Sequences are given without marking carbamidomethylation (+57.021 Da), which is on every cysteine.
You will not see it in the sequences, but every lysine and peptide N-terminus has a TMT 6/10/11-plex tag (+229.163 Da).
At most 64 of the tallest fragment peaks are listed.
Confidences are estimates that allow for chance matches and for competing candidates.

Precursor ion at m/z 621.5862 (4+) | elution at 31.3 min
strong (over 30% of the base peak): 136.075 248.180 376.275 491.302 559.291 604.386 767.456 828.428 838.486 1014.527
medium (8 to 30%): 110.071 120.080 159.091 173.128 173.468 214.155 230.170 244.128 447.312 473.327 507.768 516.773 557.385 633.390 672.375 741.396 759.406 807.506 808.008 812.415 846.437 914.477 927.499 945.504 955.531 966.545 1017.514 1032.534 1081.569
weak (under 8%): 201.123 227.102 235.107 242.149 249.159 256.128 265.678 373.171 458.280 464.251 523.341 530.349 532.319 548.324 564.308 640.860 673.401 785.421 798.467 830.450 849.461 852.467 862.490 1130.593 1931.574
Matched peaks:
136.075,imm Y
173.128,int(IS-CO)
201.123,int(IS)
230.170,intact tag
235.107,int(AY)
373.171,int(SGLD)
376.275,y(1)
491.302,y(2)
559.291,b(3)
604.386,y(3)
672.375,b(4)
741.396,b(5)-H2O
759.406,b(5)
828.428,b(6)-H2O
838.486,y(5)
846.437,b(6)
927.499,b(7)-H2O
945.504,b(7)
966.545,y(7)
1014.527,b(8)-H2O
1032.534,b(8)
1081.569,y(8)
Best hit: VDDISSVSISGLDGAAYIDK [confident, 99%]
Monoisotopic mass: 2482.3208 Da
Error: -2.1 ppm
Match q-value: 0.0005
Protein: Glucose-6-phosphate 1-epimerase (CTHT_0058850, G0SCY8)
Organism: Chaetomium thermophilum
Precursor neutral mass: 2482.316 Da

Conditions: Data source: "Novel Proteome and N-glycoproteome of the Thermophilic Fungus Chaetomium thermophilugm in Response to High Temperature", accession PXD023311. The biological source of the sample is Thermochaetoides thermophila. The sample: strain: CGMCC 3.17990; material: mycelium; medium: CCM medium; time: 3 days growth; temperature: 30, 50 and 55 °C mixed in one TMT set; fraction: 16. Enzyme: trypsin. Instrument: Q Exactive Plus; fragmentation: HCD.